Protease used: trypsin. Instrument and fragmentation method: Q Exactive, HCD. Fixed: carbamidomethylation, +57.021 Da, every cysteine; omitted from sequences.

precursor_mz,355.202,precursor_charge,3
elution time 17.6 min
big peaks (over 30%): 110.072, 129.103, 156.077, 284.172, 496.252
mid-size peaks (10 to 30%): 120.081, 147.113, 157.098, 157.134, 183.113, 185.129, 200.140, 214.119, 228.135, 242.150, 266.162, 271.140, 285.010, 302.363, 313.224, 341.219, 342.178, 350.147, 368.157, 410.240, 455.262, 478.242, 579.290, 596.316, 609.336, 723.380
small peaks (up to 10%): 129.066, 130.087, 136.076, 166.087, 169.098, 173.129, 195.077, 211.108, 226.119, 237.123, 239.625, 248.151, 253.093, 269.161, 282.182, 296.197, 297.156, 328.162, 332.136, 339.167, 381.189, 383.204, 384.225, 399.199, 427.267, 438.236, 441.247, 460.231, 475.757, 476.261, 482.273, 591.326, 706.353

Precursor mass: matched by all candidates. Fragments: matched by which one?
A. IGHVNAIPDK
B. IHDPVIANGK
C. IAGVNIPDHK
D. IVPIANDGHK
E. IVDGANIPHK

Candidate C.

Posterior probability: 99%
Fragment annotation: y4 at 496.252; y2 at 284.172; y1-H2O at 129.103; imm. H at 110.072; y6 at 723.380; int(GVN) at 271.140; int(NI) at 228.135; y4-H2O at 478.242; a2 at 157.134; y2-H2O at 266.162; int(NI-CO) at 200.140; int(PDH) at 350.147; int(VN) at 214.119; int(AGVN) at 342.178; int(GV) at 157.098; y5 at 609.336; b2 at 185.129; a4 at 313.224; b3 at 242.150; b5 at 455.262; y1 at 147.113; b4 at 341.219; a5 at 427.267; y3 at 399.199; y1-NH3 at 130.087; y6-NH3 at 706.353; int(DH) at 253.093; y3-H2O at 381.189; b5-NH3 at 438.236; int(AG) at 129.066; int(GVNI) at 384.225; y4-H2O++ at 239.625; y9++ at 475.757; y5-H2O at 591.326